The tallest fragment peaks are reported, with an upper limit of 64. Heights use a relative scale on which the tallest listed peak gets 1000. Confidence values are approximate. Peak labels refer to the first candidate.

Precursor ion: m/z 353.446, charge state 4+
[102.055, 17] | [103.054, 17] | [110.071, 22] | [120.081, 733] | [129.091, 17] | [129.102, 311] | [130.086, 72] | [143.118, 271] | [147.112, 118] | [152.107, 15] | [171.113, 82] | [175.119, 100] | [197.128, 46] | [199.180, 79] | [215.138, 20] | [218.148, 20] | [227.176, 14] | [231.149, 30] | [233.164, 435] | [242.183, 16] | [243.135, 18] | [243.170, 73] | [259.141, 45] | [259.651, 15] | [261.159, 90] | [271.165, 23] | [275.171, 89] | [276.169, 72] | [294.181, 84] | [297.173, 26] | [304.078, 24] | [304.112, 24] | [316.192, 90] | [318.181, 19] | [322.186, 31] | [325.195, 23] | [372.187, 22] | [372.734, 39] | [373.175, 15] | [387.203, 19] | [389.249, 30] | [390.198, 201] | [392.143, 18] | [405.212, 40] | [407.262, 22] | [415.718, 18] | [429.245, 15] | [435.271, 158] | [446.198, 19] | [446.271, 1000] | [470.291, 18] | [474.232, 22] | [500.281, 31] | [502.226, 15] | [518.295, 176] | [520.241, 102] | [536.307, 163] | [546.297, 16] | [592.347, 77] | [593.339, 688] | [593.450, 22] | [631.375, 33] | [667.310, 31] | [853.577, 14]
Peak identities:
102.055 → immonium E
120.081 → immonium F
129.102 → y1-H2O
130.086 → y1-NH3
147.112 → y1
199.180 → int. LI-CO
218.148 → y2
227.176 → int. LI
233.164 → int. FL-CO
259.141 → b2-NH3
259.651 → y5 2+
261.159 → int. FL
275.171 → y3
276.169 → b2
316.192 → y6 2+
372.187 → y4-H2O
372.734 → y7 2+
373.175 → y4-NH3
387.203 → b3-H2O
390.198 → y4
392.143 → int. FED
405.212 → b3
446.271 → y8 2+
502.226 → b4-H2O
518.295 → y5
520.241 → b4
631.375 → y6
667.310 → b5
Shortlist:
1) KFEDFLIKN[+0.9840]GAK (confidence 99%)
Formula: C66H103N15O19; Share of listed intensity explained: 63%; Backbone bonds with an ion: 10 of 11; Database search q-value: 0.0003

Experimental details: This sample is of Maribacter sp. MAR_2009_72 origin. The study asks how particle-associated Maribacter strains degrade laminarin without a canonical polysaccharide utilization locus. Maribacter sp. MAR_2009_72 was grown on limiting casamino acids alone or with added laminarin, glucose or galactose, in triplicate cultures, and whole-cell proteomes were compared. Sample details: strain: MAR_2009_72 (DSM 29384); material: cells; medium: HaHa_100V with 0.3 g/L casamino acids; treatment: galactose; dose: 2 g/L; time: harvest at OD600 0.25. For digestion, trypsin was used. Fragmentation by HCD; spectra measured on Q Exactive HF.